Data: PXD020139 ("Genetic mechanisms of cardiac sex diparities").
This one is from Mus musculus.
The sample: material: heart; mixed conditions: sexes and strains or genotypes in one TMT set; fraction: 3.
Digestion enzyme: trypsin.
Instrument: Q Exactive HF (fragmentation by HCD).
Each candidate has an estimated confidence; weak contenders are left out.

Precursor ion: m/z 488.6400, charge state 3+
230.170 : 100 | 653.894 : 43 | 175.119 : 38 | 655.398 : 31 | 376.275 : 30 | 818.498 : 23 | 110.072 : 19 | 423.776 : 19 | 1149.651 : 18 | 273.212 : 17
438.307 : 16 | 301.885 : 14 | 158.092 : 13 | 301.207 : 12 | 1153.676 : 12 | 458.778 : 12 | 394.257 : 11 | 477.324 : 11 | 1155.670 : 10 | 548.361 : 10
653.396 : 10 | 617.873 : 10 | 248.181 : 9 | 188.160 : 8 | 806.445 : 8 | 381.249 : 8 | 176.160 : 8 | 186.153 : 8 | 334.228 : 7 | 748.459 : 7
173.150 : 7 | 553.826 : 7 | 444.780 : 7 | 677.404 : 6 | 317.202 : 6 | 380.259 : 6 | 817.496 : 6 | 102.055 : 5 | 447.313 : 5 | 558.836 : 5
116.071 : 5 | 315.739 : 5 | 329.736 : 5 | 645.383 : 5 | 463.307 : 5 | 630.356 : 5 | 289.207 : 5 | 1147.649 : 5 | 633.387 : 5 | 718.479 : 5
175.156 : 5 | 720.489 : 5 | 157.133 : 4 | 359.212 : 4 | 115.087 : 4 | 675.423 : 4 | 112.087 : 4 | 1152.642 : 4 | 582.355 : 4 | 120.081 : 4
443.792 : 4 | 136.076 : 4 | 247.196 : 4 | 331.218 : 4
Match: [+229.1629]-AK[+229.1629]EEATK[+229.1629] (99%)
Share of listed intensity explained: 33%
Cleavages seen: 6 of 6
Protein: E3 ubiquitin-protein ligase RBBP6 (Rbbp6, P97868)
Taxon: Mus musculus
Residues the ladder does not order: none
Ions assigned: 230.170 -> cleaved tag, 376.275 -> y1, 273.212 -> a1, 301.207 -> b1, 458.778 -> b4^2+, 394.257 -> b3^2+, 477.324 -> y2, 548.361 -> y3, 806.445 -> y5, 677.404 -> y4, 102.055 -> immonium E, 329.736 -> b2^2+, 582.355 -> y6^2+